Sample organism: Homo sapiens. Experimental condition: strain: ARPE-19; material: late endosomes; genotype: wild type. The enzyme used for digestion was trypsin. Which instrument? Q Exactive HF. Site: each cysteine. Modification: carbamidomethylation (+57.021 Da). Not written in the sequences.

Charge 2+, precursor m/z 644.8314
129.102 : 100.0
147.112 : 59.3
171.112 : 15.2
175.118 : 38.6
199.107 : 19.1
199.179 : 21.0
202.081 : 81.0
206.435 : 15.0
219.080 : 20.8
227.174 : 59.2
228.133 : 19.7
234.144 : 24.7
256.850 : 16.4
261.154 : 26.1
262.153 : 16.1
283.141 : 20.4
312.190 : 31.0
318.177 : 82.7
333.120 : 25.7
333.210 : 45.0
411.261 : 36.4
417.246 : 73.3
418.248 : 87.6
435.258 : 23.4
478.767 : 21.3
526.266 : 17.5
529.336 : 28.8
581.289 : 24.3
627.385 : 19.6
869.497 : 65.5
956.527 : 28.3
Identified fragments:
y1-H2O	129.10
b2	202.08
y8	869.50
y1	147.11
y3	333.21
y5	529.34
y9	956.53
b3	333.12
y8++	435.26
y9++	478.77
Candidates: {"SNMSPDKPVSVK": 0.99}
Intensity explained: 41%; Order not shown by the fragments: S1-N2, P5-K7, P8-V9, S10-V11